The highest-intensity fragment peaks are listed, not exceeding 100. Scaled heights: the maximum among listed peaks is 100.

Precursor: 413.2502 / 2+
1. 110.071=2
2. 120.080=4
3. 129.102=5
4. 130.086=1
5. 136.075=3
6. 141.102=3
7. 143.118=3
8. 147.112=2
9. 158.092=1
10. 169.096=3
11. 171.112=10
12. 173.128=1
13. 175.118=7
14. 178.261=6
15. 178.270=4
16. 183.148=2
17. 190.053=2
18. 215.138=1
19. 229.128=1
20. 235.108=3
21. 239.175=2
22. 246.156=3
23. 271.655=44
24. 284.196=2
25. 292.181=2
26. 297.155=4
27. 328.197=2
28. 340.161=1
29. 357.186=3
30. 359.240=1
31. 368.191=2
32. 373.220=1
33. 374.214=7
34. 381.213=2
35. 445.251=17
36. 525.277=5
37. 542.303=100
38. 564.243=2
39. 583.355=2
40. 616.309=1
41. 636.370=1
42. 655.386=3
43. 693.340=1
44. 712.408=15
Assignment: LGLPAQAR 0.99
PTMs: none; Chemical formula: C36H64N12O10; Monoisotopic mass: 824.4868 Da; Mass error: -1.2 ppm; From protein: Mitochondrial amidoxime reducing component 2 (MTARC2, A0A096MMN6); Protein positions: 12-19; Measured neutral mass: 824.486 Da; Order not shown by the fragments: none
Peak annotations: {"y5": 542.303, "y5++": 271.655, "y4": 445.251, "y7": 712.408, "b2": 171.112, "y3": 374.214, "y1": 175.118, "y5-NH3": 525.277, "int PAQ": 297.155, "y6": 655.386, "int PA-CO": 141.102, "int PA": 169.096, "y3-NH3": 357.186, "y2": 246.156, "a2": 143.118, "b3": 284.196, "y6++": 328.197, "int PAQA": 368.191, "y1-NH3": 158.092, "y2-NH3": 229.128}

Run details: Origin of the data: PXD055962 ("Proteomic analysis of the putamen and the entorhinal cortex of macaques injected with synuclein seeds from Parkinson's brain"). The sample: organism: Papio (baboon). The peptides come from proteins digested with trypsin. Acquisition: HCD on Orbitrap Fusion Lumos.